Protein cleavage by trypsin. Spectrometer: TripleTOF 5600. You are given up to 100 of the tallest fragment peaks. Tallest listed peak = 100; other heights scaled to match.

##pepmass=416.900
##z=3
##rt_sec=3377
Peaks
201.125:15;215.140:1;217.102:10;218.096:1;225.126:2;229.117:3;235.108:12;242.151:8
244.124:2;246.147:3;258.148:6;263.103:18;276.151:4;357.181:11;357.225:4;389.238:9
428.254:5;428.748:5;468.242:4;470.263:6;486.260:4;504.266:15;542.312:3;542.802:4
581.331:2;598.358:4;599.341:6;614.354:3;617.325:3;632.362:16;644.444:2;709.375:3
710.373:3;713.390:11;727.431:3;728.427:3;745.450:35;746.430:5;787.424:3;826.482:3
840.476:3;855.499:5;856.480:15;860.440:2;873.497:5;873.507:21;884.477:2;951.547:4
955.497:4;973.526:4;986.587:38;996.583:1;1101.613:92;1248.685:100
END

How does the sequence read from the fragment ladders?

For the precursor at m/z 416.900 in charge state 3+, the neutral mass is 1247.678 Da.

y-ion series, C-terminus onward, starting at 19.018 (water plus a proton):
y2 276.151: +257.133 = a gap that could be A + W, or E + K, or R + T
y3 389.238: +113.087 = L/I
y4 504.266: +115.028 = D
y5 632.362: +128.096 = K
y6 745.450: +113.088 = L/I
y7 873.507: +128.057 = Q
y8 986.587: +113.080 = L/I
y9 1101.613: +115.026 = D
MH+ minus the last y ion: 147.07 = F

In the b series, reading runs from the N-terminus and begins at a proton (1.007):
b2 263.103: +262.096 = a gap that could be D + F, or M + M
b(n) 617.325: +354.222 = a gap, left open
b(n) 860.440: +243.115 = a gap that could be D + K, or G + W, or R + S
b(n) 973.526: +113.086 = L/I
MH+ minus water minus the last b ion: 257.15 = a gap that could be E + K, or R + T

Partial sequence: FDLQLKDL<257.133>. L is written for L/I.

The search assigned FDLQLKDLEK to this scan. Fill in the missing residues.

257.133 Da is EK, whose residues add up to 257.138.
Peptide mass: 1247.676 Da (calculated).

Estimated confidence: 0.99
Fragment annotation:
* 201.125 = DL-CO internal
* 229.117 = DL internal
* 235.108 = a2
* 242.151 = LQ internal
* 244.124 = y4-NH3(2+)
* 258.148 = y2-H2O
* 263.103 = b2
* 276.151 = y2
* 389.238 = y3
* 428.254 = y7-H2O(2+)
* 428.748 = y7-NH3(2+)
* 470.263 = DLQL internal
* 486.260 = y4-H2O
* 504.266 = y4
* 542.312 = y9-H2O(2+)
* 542.802 = y9-NH3(2+)
* 614.354 = y5-H2O
* 617.325 = b5
* 632.362 = y5
* 727.431 = y6-H2O
* 728.427 = y6-NH3
* 745.450 = y6
* 855.499 = y7-H2O
* 856.480 = y7-NH3
* 860.440 = b7
* 873.507 = y7
* 973.526 = b8
* 986.587 = y8
* 1101.613 = y9
* 1248.685 = parent